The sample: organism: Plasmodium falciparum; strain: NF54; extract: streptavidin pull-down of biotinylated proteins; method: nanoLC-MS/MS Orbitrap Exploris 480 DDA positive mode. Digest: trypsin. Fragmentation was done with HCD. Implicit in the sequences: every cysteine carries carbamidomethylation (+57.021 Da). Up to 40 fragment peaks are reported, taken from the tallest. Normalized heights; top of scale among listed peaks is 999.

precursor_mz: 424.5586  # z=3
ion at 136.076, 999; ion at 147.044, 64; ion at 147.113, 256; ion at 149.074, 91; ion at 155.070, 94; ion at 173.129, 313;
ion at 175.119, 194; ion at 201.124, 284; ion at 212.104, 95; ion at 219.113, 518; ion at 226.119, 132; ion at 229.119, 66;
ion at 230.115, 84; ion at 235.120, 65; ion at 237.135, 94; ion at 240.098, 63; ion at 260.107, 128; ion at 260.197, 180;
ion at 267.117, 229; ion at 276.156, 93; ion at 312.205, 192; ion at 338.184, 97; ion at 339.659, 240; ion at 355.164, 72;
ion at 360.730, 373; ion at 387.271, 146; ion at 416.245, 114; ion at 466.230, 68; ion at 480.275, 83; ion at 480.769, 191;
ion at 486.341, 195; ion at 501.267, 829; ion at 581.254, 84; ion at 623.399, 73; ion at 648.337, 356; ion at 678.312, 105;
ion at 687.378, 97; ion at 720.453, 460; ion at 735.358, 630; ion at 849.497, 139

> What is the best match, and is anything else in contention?
YMQEPHVIVR
Conf.: confident
Close rivals: n/a

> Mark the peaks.
175.119 [y1+ +R], 387.271 [y3+ +IV], 486.341 [y4+ +V], 623.399 [y5+ +H], 312.205 [y5++], 720.453 [y6+ +P], 360.730 [y6++], 849.497 [y7+ +E], 416.245 [y7-H2O++], 480.275 [y8-H2O++], 480.769 [y8-NH3++], 267.117 [a2+], 355.164 [QEP internal], 136.076 [immonium Y]

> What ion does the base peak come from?
The peak at m/z 136.076 is immonium Y: the immonium ion of tyrosine.

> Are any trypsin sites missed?
The peptide contains none.

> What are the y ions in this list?
y1, y3, y4, y5, y6 and y7.

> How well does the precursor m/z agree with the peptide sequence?
Theoretical m/z 424.5570; mass error +3.7 ppm.